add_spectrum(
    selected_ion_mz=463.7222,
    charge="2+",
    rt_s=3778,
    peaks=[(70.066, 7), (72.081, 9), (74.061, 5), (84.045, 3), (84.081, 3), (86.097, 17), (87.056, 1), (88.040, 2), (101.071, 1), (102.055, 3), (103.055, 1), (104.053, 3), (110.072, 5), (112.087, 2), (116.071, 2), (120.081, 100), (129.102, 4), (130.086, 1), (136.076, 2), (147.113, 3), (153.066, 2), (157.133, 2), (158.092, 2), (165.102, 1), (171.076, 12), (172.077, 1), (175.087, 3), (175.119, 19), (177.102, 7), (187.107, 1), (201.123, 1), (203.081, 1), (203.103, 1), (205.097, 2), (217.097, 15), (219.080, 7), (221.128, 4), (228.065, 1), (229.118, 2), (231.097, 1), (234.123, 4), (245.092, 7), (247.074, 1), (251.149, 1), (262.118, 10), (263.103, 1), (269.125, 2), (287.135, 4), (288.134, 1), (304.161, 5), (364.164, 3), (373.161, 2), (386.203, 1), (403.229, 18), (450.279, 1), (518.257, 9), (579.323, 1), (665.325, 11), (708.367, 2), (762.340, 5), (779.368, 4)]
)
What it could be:
- FNFDVER - 0.99
Modified residues: none | Monoisotopic mass: 925.4294 Da | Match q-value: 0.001 | Measured neutral mass: 925.430 Da | Residues whose order the peaks leave open: none
Peaks accounted for: [(175.119, "y1"), (304.161, "y2"), (403.229, "y3"), (518.257, "y4"), (665.325, "y5"), (779.368, "y6"), (262.118, "b2"), (158.092, "y1-NH3"), (287.135, "y2-NH3"), (386.203, "y3-NH3"), (762.340, "y6-NH3"), (245.092, "b2-NH3"), (234.123, "a2"), (201.123, "internal-VE-CO"), (229.118, "internal-VE"), (263.103, "internal-FD"), (72.081, "immonium V"), (84.045, "immonium E-H2O"), (87.056, "immonium N"), (88.040, "immonium D"), (102.055, "immonium E"), (112.087, "immonium R-NH3"), (120.081, "immonium F")]

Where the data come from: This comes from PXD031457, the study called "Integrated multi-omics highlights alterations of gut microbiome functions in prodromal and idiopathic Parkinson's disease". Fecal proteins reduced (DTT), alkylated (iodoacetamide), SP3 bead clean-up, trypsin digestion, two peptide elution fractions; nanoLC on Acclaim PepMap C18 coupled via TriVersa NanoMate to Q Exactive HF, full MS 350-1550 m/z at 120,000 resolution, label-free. Experimental condition: organism: human gut metagenome; material: feces. The digesting enzyme was trypsin. For these measurements the instrument was Q Exactive HF.